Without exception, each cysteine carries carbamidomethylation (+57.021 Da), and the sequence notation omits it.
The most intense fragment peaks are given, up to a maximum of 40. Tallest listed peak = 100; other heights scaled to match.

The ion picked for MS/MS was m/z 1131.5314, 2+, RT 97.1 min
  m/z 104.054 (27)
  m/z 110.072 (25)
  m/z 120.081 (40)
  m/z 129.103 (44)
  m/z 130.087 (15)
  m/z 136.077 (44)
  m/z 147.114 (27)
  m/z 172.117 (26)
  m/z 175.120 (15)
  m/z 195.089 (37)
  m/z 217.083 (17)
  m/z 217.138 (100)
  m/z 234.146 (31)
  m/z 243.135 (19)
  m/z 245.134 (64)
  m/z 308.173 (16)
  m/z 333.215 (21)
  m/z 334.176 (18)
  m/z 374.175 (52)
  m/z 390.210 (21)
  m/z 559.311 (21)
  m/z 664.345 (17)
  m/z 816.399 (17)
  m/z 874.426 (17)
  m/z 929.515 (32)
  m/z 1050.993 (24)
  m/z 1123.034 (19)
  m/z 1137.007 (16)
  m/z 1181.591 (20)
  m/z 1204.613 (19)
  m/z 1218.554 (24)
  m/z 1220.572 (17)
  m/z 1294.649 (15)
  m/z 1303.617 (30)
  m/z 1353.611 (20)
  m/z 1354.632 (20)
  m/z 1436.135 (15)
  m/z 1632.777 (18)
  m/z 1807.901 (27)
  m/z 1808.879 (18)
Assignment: SESDTWFDIHDPATNNVVSK
Confidence: fairly confident
PTMs: none
Elemental formula: C98H144N26O36
Calculated mass: 2261.0237 Da
Precursor mass error: +10.9 ppm
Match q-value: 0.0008
Organism: Candida albicans
Precursor neutral mass: 2261.048 Da
Stretches of unproven order: S1-E2, S3-I9, H10-D11, P12-V17
Peak assignments: immonium H = 110.072; immonium F = 120.081; y1-H2O = 129.103; y1-NH3 = 130.087; y1 = 147.114; b2 = 217.083; y2 = 234.146; y3 = 333.215; y9 = 929.515; y11 = 1181.591

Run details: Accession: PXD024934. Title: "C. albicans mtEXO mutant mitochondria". The sample was taken from Candida albicans. Experimental condition: material: isolated mitochondria; extract: FASP trypsin digest. Proteins were cut into peptides with trypsin. How were the spectra acquired? On LTQ Orbitrap Elite, using HCD.